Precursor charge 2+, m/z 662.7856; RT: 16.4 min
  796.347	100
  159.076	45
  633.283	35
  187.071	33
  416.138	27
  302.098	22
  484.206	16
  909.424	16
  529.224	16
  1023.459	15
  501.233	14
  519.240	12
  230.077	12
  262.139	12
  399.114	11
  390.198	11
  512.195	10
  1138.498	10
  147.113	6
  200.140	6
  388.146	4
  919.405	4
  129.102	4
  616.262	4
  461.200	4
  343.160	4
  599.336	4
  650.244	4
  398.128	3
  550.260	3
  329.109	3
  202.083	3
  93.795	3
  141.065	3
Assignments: 147.113 y1 +K, 262.139 y2 +D, 390.198 y3 +Q, 519.240 y4 +E, 633.283 y5 +N, 796.347 y6 +Y, 909.424 y7 +I, 1138.498 y9 +DN, 187.071 b2 +DA, 302.098 b3 +D, 416.138 b4 +N, 529.224 b5 +I, 129.102 y1-18, 501.233 y4-18, 616.262 y5-17, 398.128 b4-18, 399.114 b4-17, 512.195 b5-17, 159.076 a2, 388.146 a4, 202.083 int(DN-28), 230.077 int(DN), 343.160 int(DNI)
Suggested sequence: DADNIYNEQDK
Certainty: 0.99
Modified residues: none; Formula: C54H81N15O24; Error: -0.9 ppm; Explained intensity: 87%; Source protein: Laminin subunit beta-1 (NEZAVI_LOCUS4584, A0A9P0H486); Species: Nezara viridula; Order taken from the database: D1-A2

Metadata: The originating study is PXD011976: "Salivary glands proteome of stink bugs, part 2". The biological material was derived from Nezara viridula. Sample details: material: salivary glands; sex and stage: mature female; extract: soluble protein extract, trypsin digest. The peptides come from proteins digested with trypsin. Acquisition instrument: Q Exactive Plus.